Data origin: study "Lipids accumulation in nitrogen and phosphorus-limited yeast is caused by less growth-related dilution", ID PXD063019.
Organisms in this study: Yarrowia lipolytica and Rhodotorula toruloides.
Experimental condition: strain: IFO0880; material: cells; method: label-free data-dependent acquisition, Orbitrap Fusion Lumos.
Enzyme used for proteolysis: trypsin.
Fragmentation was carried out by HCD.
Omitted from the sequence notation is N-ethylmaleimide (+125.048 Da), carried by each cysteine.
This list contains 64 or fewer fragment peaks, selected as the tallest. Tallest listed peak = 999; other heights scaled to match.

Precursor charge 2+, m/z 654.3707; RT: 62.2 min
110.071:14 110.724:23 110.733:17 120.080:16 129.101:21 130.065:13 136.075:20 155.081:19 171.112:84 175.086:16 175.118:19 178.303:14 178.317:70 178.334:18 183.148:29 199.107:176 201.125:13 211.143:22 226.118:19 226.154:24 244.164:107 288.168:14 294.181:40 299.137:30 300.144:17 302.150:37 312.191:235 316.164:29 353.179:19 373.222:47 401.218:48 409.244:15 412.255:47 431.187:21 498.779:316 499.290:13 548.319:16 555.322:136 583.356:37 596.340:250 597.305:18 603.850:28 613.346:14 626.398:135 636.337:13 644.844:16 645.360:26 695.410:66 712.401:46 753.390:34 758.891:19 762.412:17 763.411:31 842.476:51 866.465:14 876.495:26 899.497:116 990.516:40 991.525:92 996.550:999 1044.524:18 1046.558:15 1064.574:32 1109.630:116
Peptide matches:
1. TPLPGFVPSPAPK	very strong, 99%
PTMs: none
Formula: C63H98N14O16
Monoisotopic mass: 1306.7285 Da
Mass error: -1.3 ppm
Explained intensity: 77%
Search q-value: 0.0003
Measured neutral mass: 1306.727 Da
Order not shown by the fragments: P10-A11, P12-K13
Annotation: 120.080: imm(F), 129.101: y1-H2O, 155.081: internal PG, 171.112: a2, 183.148: internal PL-CO, 199.107: b2, 211.143: internal PL, 226.154: y2-H2O, 244.164: y2, 294.181: b3-H2O, 302.150: internal PGF, 312.191: b3, 353.179: internal PSPA, 401.218: internal PGFV, 409.244: b4, 412.255: y4, 498.779: y10(2+), 499.290: y5, 555.322: y11(2+), 596.340: y6, 603.850: y12(2+), 645.360: prec-H2O(2+), 695.410: y7, 712.401: b7, 842.476: y8, 899.497: y9, 996.550: y10, 1046.558: b11-H2O, 1064.574: b11, 1109.630: y11